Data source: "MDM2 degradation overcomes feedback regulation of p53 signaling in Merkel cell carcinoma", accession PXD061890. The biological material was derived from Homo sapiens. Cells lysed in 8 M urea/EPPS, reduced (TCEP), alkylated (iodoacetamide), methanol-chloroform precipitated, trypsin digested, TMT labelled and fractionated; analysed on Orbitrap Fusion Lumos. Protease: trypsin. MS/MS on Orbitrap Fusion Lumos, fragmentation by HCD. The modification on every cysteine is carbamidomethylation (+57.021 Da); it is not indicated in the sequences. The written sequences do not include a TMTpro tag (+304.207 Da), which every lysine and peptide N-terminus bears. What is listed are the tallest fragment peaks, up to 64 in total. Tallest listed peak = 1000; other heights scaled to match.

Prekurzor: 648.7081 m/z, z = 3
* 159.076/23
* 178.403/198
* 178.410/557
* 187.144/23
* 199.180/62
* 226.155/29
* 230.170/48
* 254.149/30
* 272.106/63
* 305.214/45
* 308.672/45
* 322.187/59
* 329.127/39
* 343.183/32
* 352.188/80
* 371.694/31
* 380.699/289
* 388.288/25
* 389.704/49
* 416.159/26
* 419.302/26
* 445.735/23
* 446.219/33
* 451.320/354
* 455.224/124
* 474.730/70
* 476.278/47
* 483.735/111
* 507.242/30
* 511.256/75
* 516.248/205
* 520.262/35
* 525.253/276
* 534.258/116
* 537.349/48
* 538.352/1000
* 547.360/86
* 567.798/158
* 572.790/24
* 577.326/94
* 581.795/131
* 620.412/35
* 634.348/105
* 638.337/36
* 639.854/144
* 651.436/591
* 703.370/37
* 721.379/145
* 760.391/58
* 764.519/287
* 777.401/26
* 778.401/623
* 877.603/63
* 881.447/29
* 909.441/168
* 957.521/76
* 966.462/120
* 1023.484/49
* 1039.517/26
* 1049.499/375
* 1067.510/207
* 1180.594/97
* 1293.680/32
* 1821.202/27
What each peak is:
ion	m/z
y1 +K	451.320
y2 +S	538.352
y3 +I	651.436
y4 +L	764.519
y5 +L	877.603
b3 +GGG	476.278
b4 +T	577.326
b5 +G	634.348
b6 +S	721.379
b7 +G	778.401
b8 +M	909.441
b9 +G	966.462
b10 +T	1067.510
b11 +L	1180.594
b12 +L	1293.680
b6-H2O	703.370
b7-H2O	760.391
b10-H2O	1049.499
a8	881.447
a10	1039.517
int. GT	159.076
cleaved tag	305.214
Candidates:
1) GGGTGSGMGTLLISK - about even, 50%
2) GGGTGSGMGTLLLSK - about even, 50%
Precursor neutral mass: 1943.102 Da